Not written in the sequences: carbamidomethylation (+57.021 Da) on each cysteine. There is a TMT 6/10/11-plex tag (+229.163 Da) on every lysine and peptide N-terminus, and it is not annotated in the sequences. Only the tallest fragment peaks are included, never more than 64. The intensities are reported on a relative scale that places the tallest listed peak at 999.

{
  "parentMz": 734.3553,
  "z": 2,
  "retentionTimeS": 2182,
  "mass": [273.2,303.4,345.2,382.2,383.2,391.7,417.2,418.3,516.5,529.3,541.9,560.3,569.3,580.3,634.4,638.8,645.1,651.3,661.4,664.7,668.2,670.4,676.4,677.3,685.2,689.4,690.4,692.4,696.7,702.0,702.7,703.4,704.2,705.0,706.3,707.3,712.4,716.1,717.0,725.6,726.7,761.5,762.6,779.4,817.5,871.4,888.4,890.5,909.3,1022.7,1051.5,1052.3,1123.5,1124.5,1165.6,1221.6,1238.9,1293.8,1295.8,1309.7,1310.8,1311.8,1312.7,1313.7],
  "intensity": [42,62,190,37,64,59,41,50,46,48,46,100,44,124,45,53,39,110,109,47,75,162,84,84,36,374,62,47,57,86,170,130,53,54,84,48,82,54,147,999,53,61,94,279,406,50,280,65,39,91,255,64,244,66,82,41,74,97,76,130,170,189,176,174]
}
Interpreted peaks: {"b1": 345.2, "y3": 417.2, "a2": 418.3, "b3": 560.3, "y4": 580.3, "y5-NH3": 634.4, "y5": 651.3, "a4": 661.4, "b4": 689.4, "b4 isotope": 690.4, "prec-H2O^2+": 725.6, "y6": 779.4, "b5": 817.5, "b6-NH3": 871.4, "b6": 888.4, "y7-H2O": 890.5, "b7": 1051.5, "b7 isotope": 1052.3, "y9": 1123.5, "y9 isotope": 1124.5, "b8": 1165.6}
Hits:
1. DTNEQAYNQR | 99%
Modified residues: only the fixed ones; Calculated mass: 1466.6953 Da; Share of listed intensity explained: 53%; Bond coverage: 7 of 9; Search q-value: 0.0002; Protein match: Replication protein A subunit (PAPYR_1678, A0ABQ8UX76); Protein positions: 1847-1856; Organism: Paratrimastix pyriformis; Observed mass: 1466.696 Da; Order taken from the database: T2-N3, Q9-R10

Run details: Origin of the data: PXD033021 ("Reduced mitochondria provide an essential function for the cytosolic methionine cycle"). Sample: Paratrimastix pyriformis. Experimental condition: material: cells; tmt channels: differential centrifugation subcellular fractions (LOPIT). The protein sample was treated with trypsin for digestion. MS instrument: Orbitrap Fusion | fragmentation: CID. Fragment tolerance: 0.5 m/z.